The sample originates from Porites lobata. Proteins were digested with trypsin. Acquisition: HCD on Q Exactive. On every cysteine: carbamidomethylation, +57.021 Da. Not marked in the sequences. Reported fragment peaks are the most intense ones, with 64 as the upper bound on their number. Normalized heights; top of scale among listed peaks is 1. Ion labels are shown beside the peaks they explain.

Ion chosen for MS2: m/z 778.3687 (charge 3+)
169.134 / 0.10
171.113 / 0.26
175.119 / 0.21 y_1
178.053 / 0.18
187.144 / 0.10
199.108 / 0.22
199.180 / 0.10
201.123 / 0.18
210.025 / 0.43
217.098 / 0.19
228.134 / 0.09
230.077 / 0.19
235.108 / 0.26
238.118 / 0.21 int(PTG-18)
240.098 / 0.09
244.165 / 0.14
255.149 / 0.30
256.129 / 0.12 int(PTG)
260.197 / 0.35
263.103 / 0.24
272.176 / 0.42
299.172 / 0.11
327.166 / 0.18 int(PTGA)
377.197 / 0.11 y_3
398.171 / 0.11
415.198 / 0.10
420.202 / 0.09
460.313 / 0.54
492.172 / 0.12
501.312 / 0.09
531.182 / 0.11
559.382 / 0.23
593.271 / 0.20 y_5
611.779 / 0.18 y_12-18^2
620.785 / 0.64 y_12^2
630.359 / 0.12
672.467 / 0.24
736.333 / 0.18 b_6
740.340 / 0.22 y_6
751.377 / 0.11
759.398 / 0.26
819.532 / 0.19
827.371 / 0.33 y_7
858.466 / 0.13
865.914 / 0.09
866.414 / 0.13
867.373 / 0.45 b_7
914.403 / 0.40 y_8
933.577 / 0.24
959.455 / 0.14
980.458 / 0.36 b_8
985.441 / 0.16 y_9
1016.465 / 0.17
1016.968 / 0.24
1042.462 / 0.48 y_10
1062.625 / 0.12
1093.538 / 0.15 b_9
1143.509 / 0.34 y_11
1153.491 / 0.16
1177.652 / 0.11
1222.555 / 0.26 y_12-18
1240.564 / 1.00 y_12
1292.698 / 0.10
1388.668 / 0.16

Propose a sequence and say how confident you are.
{"LAM(+15.99)QEFMLLPTGASSFSEAMR": 0.95}

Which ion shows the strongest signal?
m/z 1240.564 is identified as y_12, representing the last 12 residues (PTGASSFSEAMR), charge 1+.